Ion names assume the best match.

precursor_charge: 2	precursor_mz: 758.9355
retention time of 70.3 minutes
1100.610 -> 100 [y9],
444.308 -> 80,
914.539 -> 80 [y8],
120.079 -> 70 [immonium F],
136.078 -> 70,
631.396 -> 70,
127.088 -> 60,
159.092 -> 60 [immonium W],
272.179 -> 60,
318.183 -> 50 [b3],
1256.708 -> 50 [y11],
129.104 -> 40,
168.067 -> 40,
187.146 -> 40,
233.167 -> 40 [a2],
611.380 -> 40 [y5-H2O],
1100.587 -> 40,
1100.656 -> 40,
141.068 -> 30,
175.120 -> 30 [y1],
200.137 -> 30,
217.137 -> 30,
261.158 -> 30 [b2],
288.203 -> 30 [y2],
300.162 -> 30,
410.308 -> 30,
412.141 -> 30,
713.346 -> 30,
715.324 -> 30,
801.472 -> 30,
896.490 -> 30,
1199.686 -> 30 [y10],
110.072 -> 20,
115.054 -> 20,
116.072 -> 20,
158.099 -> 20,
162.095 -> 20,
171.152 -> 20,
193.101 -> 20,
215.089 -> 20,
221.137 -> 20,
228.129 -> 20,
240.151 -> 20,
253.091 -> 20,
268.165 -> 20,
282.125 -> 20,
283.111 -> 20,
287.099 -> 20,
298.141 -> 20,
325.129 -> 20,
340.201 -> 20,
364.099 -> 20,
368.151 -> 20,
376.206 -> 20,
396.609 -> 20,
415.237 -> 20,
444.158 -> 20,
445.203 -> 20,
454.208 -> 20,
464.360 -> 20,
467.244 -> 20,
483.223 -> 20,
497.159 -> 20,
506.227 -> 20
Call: IFGVWLDGVELLR (prob. 0.99)
Error: +7.6 ppm
Bonds covered: 6 of 12
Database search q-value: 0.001
Neutral mass: 1515.856 Da
Order not shown by the fragments: I1-F2, L6-L11

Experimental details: Material from Cannabis sativa was analysed. Recorded for this sample: material: hypocotyl; treatment: control. Enzymatic digestion was performed using trypsin. The peptide ions were fragmented by CID; the mass spectrometer was TripleTOF 6600.